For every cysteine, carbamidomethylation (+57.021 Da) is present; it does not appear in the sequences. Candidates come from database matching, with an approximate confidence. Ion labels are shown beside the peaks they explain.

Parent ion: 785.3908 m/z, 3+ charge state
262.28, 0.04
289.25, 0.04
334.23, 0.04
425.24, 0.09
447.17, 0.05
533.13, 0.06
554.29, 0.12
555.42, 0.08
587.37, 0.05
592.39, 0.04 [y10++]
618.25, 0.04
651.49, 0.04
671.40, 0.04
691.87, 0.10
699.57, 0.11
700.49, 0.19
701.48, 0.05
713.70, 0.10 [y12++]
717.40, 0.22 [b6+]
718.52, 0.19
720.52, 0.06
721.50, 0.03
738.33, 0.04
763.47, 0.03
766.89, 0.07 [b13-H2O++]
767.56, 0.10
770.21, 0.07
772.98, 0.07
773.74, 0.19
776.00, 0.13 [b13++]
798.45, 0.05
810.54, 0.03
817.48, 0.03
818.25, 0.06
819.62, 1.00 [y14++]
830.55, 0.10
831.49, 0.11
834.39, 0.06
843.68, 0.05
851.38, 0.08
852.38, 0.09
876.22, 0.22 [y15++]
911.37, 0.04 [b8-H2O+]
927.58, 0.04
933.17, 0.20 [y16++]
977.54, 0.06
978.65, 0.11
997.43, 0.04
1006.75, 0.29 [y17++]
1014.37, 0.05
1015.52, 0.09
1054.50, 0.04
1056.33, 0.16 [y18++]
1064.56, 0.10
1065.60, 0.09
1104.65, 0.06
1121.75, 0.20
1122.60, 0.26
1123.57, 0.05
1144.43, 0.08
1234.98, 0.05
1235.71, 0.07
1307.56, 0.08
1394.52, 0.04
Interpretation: QDVFNIPDEILHEFSTSQTK(+6), fairly high, 90%
Mods: a heavy SILAC label on K20 | Chemical formula: C98[13C]6H158N26O36 | Monoisotopic mass: 2353.1533 Da | Precursor error: -1.2 ppm | Explained intensity: 38% | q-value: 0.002 | Organism: Saccharomyces cerevisiae | Precursor neutral mass: 2353.151 Da

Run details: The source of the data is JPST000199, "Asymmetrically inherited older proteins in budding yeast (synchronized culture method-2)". Organism of origin: Saccharomyces cerevisiae. The sample: run type: fraction series; material: daughter cells; time: one synchronized cell cycle from virgin G1 cells; fraction: 3. Digestion of the proteins employed trypsin. Source instrument: LTQ Orbitrap. Fragments were measured at unit resolution, so match them within 0.5 m/z.